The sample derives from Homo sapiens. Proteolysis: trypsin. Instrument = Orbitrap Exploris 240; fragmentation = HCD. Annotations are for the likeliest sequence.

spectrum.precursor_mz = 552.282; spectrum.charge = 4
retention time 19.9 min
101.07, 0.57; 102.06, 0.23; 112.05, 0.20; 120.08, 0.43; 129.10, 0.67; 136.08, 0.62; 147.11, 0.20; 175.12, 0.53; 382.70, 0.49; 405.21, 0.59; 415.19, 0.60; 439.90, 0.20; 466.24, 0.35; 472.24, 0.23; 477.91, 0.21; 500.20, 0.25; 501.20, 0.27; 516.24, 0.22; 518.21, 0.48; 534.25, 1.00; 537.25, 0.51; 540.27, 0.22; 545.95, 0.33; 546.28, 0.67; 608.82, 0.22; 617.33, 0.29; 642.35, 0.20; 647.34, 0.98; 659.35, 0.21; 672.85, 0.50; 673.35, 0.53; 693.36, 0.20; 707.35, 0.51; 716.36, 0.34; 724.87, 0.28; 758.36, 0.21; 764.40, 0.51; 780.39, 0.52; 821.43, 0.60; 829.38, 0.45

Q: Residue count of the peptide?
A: 18 residues in total.

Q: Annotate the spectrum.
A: 175.12 [y1 +R], 405.21 [y3 +TE], 534.25 [y4 +E], 647.34 [y5 +L], 546.28 [y9++], 642.35 [b5], 608.82 [b10++], 672.85 [b11++ +Q], 716.36 [b12++ +S], 477.91 [b12+++], 780.39 [b13++ +Q], 516.24 [y4-H2O], 758.36 [y6-NH3], 707.35 [b12-H2O++], 472.24 [QLET internal], 101.07 [immonium Q], 102.06 [immonium E], 673.35 [b11++ iso1]

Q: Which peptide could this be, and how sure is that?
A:
- RKLEDSTRETQSQLETER (0.99)

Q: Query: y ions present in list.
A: y1, y3, y4, y5 and y9.

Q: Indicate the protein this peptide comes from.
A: Desmoplakin (DSP, P15924), residues 1915 to 1932.

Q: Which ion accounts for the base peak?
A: The peak at m/z 534.25 comes from y4, that is, the last 4 residues (ETER), charge 1+.